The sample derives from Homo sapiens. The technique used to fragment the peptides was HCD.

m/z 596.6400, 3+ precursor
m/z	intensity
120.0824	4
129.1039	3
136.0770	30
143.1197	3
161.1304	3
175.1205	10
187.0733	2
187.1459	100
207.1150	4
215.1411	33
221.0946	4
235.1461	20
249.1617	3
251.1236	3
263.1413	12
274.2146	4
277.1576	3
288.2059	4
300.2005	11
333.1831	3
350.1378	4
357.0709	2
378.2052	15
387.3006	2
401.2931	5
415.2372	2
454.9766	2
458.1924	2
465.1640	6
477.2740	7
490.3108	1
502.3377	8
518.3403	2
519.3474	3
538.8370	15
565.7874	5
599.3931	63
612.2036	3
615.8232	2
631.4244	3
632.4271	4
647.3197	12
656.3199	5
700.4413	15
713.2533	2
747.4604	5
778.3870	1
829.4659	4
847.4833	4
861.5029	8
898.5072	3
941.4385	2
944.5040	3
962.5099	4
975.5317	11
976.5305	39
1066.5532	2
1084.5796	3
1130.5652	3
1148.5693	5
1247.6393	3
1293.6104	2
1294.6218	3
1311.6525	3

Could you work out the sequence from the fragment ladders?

Precursor m/z = 596.6400, charge = 3+, neutral mass = 1786.898 Da.

y series, reading in from the C-terminus, initial value water plus a proton (19.018):
y1 175.1205: +156.1027 = R
y2 288.2059: +113.0854 = L/I
y3 401.2931: +113.0872 = L/I
y4 502.3377: +101.0446 = T
y5 599.3931: +97.0554 = P
y6 700.4413: +101.0482 = T
y7 847.4833: +147.0420 = M(+15.99)
y8 962.5099: +115.0266 = D
y(n) 1148.5693: +186.0594 = possibly W, or A + D, or E + G
y(n) 1311.6525: +163.0832 = Y
Remainder from the last y ion to MH+: 476.25 = a gap of unknown composition

Reading from the N-terminal end, the b series starts at a proton (1.007):
b2 215.1411: +214.1338 = possibly L/I + T
b3 378.2052: +163.0641 = Y
b4 477.2740: +99.0688 = V
b(n) 941.4385: +464.1645 = a gap of unknown composition

Sequence with mass gaps: [214.1338]YVY[186.0594]DM[+15.9949]TPTLLR. I and L are not distinguished.

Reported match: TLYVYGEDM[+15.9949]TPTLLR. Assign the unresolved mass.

TL accounts for the 214.1338 gap (calc. 214.132).
GE accounts for the 186.0594 gap (calc. 186.064).
The peptide's calculated mass is 1786.881 Da.

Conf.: 0.99
Ion assignments:
136.0770: imm. Y
175.1205: y1
187.0733: internal GE
187.1459: a2
215.1411: b2
221.0946: internal YG
235.1461: internal YV-CO
249.1617: internal LY-CO
263.1413: internal YV
277.1576: internal LY
288.2059: y2
300.2005: y5^2
350.1378: internal YGE
378.2052: b3
401.2931: y3
415.2372: y7-H2O^2
465.1640: internal YGED
477.2740: b4
502.3377: y4
565.7874: y10-H2O^2
599.3931: y5
647.3197: y11-H2O^2
656.3199: y11^2
700.4413: y6
778.3870: y13-H2O^2
829.4659: y7-H2O
847.4833: y7
898.5072: y8-CH4SO
941.4385: b8
944.5040: y8-H2O
962.5099: y8
1084.5796: y10-CH4SO
1130.5652: y10-H2O
1148.5693: y10
1247.6393: y11-CH4SO
1293.6104: y11-H2O
1294.6218: y11-NH3
1311.6525: y11